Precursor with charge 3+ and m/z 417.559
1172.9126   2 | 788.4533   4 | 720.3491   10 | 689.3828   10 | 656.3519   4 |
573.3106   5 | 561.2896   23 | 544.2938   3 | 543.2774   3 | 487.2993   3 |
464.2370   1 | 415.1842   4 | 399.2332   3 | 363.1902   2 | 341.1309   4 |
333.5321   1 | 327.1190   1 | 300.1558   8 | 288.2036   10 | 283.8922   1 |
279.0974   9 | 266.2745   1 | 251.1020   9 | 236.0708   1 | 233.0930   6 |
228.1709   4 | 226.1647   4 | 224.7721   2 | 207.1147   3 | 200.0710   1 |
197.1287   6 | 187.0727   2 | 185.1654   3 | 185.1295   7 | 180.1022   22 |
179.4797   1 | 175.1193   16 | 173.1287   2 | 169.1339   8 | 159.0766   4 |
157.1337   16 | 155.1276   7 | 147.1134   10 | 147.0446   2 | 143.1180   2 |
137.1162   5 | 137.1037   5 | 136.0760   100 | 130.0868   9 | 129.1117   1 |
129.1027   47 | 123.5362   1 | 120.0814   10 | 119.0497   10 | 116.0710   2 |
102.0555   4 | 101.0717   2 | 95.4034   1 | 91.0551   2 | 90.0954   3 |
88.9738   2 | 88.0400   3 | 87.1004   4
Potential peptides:
1) YDAIVKPTTDK (confidence 99%)
Modifications: none | Elemental formula: C56H91N13O19 | Explained intensity: 52% | Bond coverage: 7 of 10 | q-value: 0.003 | Neutral mass: 1249.655 Da | Stretches of unproven order: Y1-D2, A3-I4, T9-D10
Fragment matches: 147.1134: y1+, 363.1902: y3+, 464.2370: y4+, 561.2896: y5+, 689.3828: y6+, 788.4533: y7+, 279.0974: b2+, 129.1027: y1-H2O+, 130.0868: y1-NH3+, 543.2774: y5-H2O+, 251.1020: a2+, 300.1558: int. DAI, 415.1842: int. PTTD, 88.0400: imm D, 136.0760: imm Y

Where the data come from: Proteolysis was carried out with trypsin. The peptides were measured on Q Exactive Plus. Fragment m/z values are singly charged equivalents where a charge could be assigned, and as recorded otherwise.